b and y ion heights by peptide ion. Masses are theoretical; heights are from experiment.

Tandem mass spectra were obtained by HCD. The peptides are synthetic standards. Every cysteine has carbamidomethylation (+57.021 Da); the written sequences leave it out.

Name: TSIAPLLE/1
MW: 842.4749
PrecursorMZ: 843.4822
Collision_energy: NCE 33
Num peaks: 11
148.060 2 y1
189.087 7 b2
261.145 39 y2
302.171 20 b3
373.208 14 b4
374.229 7 y3
470.261 7 b5
471.281 100 y4
542.318 15 y5
583.345 7 b6
696.429 2 b7

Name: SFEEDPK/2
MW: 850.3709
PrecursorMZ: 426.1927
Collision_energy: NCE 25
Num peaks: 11
147.113 5 y1
235.108 30 b2
244.166 100 y2
359.193 4 y3
364.150 7 b3
382.677 4 y6^2
488.235 11 y4
493.193 2 b4
608.220 5 b5
617.278 84 y5
764.346 6 y6

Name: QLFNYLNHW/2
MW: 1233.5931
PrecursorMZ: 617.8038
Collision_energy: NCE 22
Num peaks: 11
205.097 88 y1
242.150 47 b2
342.156 20 y2
389.218 13 b3
456.199 51 y3
497.233 23 y7^2
569.283 68 y4
732.346 58 y5
846.389 59 y6
993.458 100 y7
1106.542 7 y8

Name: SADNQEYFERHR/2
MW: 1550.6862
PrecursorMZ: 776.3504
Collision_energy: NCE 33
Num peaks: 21
159.076 4 b2
175.119 45 y1
274.103 6 b3
312.178 18 y2
388.146 5 b4
454.230 13 y6^2
468.279 13 y3
516.205 3 b5
518.752 2 y7^2
582.781 4 y8^2
597.322 2 y4
639.802 100 y9^2
645.247 5 b6
689.295 5 b11^2
697.316 11 y10^2
732.834 3 y11^2
744.390 3 y5
907.453 7 y6
1036.496 2 y7
1240.523 12 b10
1377.582 20 b11

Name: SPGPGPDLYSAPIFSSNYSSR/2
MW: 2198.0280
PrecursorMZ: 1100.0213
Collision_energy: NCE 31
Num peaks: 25
175.119 17 y1
185.092 9 b2
242.114 5 b3
262.151 5 y2
349.183 6 y3
396.188 3 b5
512.246 4 y4
608.267 8 b7
626.289 6 y5
713.321 8 y6
800.353 18 y7
902.431 4 y16^2
947.422 22 y8
979.468 35 y18^2
1007.979 26 y19^2
1042.484 6 b11
1056.505 27 y20^2
1139.537 5 b12
1157.559 100 y10
1228.596 36 y11
1315.628 54 y12
1478.691 45 y13
1591.775 21 y14
1803.855 12 y16
1860.876 9 y17

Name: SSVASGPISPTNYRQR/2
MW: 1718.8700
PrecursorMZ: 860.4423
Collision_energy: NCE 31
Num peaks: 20
175.071 16 b2
175.119 97 y1
274.140 47 b3
303.178 31 y2
345.177 47 b4
489.230 12 b6
511.262 19 y8^2
616.331 100 y10^2
622.342 16 y4
644.841 81 y11^2
688.357 88 y12^2
723.876 84 y13^2
773.410 19 y14^2
816.926 16 y15^2
934.485 41 y7
1021.517 50 y8
1231.654 31 y10
1288.676 41 y11
1375.708 38 y12
1545.766 12 b15

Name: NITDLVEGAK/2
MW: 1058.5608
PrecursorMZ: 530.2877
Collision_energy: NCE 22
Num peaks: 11
228.134 44 b2
275.171 2 y3
329.182 4 b3
404.214 3 y4
416.724 1 y8^2
444.209 2 b4
473.266 3 y9^2
503.282 4 y5
616.366 3 y6
731.393 11 y7
832.441 100 y8

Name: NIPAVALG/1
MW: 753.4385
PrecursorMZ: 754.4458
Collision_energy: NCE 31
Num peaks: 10
189.123 12 y2
228.134 38 b2
260.160 5 y3
325.187 14 b3
359.229 7 y4
396.224 13 b4
495.293 26 b5
527.319 100 y6
566.330 49 b6
679.414 16 b7

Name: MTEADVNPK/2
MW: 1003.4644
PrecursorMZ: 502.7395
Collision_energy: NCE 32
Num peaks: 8
233.095 28 b2
244.166 52 y2
358.208 30 y3
457.277 35 y4
572.304 21 y5
643.341 61 y6
772.384 100 y7
873.431 77 y8

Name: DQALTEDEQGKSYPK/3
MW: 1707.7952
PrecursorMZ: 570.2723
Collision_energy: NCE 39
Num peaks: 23
147.113 21 y1
244.093 100 b2
244.166 79 y2
315.130 30 b3
404.222 2 y7^2
407.229 10 y3
428.214 2 b4
468.743 2 y8^2
494.261 15 y4
526.256 9 y9^2
590.778 7 y10^2
622.356 5 y5
641.302 15 y11^2
658.304 2 b6
679.377 24 y6
697.844 2 y12^2
733.362 1 y13^2
773.331 1 b7
807.436 10 y7
936.479 9 y8
1051.505 16 y9
1180.548 7 y10
1281.596 5 y11

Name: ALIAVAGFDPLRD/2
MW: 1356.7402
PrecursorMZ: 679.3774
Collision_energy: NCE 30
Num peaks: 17
185.128 46 b2
290.146 4 y2
298.213 57 b3
369.250 57 b4
445.722 1 y8^2
468.318 17 b5
495.256 2 y9^2
500.283 88 y4
539.355 6 b6
596.377 2 b7
615.310 12 y5
762.378 13 y6
819.400 83 y7
890.437 100 y8
989.505 40 y9
1060.542 42 y10
1173.626 8 y11

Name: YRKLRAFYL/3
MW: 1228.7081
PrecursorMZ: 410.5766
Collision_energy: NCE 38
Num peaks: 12
132.102 100 y1
295.165 4 y2
320.172 21 b2
359.230 92 b5^2
394.748 63 b6^2
448.267 10 b3
468.282 65 b7^2
549.814 6 b8^2
561.351 7 b4
669.372 4 y5
788.489 9 b6
935.557 12 b7

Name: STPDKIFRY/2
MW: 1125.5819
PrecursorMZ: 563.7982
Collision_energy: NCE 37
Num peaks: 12
182.081 5 y1
189.087 22 b2
338.182 11 y2
363.719 10 y5^2
421.232 8 y6^2
469.758 54 y7^2
485.251 53 y3
520.282 5 y8^2
598.335 73 y4
726.430 100 y5
841.457 83 y6
938.509 90 y7

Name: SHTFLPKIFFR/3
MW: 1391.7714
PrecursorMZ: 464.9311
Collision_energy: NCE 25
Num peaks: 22
175.119 5 y1
225.098 64 b2
291.674 11 y4^2
322.187 9 y2
326.146 9 b3
355.721 2 y5^2
404.247 45 y6^2
406.227 4 b7^2
460.789 14 y7^2
462.769 8 b8^2
469.256 66 y3
473.214 17 b4
534.324 13 y8^2
582.340 72 y4
584.847 100 y9^2
586.298 45 b5
653.377 2 y10^2
683.351 5 b6
710.435 16 y5
807.488 34 y6
811.446 5 b7
920.572 4 y7